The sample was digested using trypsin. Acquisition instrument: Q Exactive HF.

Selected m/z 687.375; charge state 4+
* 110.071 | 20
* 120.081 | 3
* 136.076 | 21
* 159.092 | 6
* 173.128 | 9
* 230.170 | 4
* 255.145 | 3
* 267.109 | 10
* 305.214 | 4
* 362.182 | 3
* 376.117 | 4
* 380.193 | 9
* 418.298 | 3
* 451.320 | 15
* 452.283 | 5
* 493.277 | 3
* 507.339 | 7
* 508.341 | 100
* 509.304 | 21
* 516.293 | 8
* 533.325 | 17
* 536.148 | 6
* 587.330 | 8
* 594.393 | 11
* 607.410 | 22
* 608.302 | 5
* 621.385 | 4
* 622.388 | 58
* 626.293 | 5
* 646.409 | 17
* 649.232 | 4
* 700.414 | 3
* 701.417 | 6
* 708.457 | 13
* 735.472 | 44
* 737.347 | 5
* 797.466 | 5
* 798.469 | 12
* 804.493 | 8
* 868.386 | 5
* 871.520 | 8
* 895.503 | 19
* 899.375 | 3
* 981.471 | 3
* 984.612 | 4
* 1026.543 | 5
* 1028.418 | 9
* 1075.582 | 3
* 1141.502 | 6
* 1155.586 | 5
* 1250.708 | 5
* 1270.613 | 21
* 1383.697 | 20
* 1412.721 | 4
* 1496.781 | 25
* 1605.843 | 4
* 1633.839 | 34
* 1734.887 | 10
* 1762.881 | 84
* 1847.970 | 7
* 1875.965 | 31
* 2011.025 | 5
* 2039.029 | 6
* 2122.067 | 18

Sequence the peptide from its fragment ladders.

The precursor at m/z 687.375 with charge 4+ has a neutral mass of 2745.471 Da.

With water plus a proton (19.018) as the starting point, the y ladder from the C-terminus reads:
y1 451.320: +432.302 = K(+304.21)
y2 508.341: +57.021 = G
y3 607.410: +99.069 = V
y4 708.457: +101.047 = T
y5 871.520: +163.063 = Y
y6 984.612: +113.092 = L/I
y8 1250.708: +266.096 = possibly E + H
Between the last y ion and the whole peptide (MH+): 1495.77 = a gap, left open

In the b series, reading runs from the N-terminus and begins at a proton (1.007):
b1 452.283: +451.276 = F with the terminal +304.21
b2 509.304: +57.021 = G
b3 622.388: +113.084 = L/I
b4 735.472: +113.084 = L/I
b5 895.503: +160.031 = C(+57.02)
b6 1026.543: +131.040 = M
b7 1155.586: +129.043 = E
b8 1270.613: +115.027 = D
b9 1383.697: +113.084 = L/I
b10 1496.781: +113.084 = L/I
b11 1633.839: +137.058 = H
b12 1762.881: +129.042 = E
b13 1875.965: +113.084 = L/I
b14 2039.029: +163.064 = Y

The sequence assigned to this spectrum is [TMTpro]-FGIIC[Carbamidomethyl]MEDLIHEIYTVGK[TMTpro], and its computed mass is 2745.473 Da. The masses do not tell L from I, so that choice is not read from the ladders.

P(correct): 99%
Interpreted peaks: 110.07 -> immonium H, 120.08 -> immonium F, 136.08 -> immonium Y, 267.11 -> int. HE, 305.21 -> tag ion, 362.18 -> int. IHE-H2O, 376.12 -> int. MED, 380.19 -> int. IHE, 451.32 -> y1, 452.28 -> b1, 493.28 -> int. LIHE, 508.34 -> y2, 509.30 -> b2, 536.15 -> int. C[Carbamidomethyl]MED, 594.39 -> a3, 607.41 -> y3, 622.39 -> b3, 708.46 -> y4, 735.47 -> b4, 871.52 -> y5, 895.50 -> b5, 984.61 -> y6, 1026.54 -> b6, 1155.59 -> b7, 1250.71 -> y8, 1270.61 -> b8, 1383.70 -> b9, 1496.78 -> b10, 1605.84 -> a11, 1633.84 -> b11, 1734.89 -> a12, 1762.88 -> b12, 1847.97 -> a13, 1875.97 -> b13, 2011.03 -> a14, 2039.03 -> b14, 2122.07 -> b15-H2O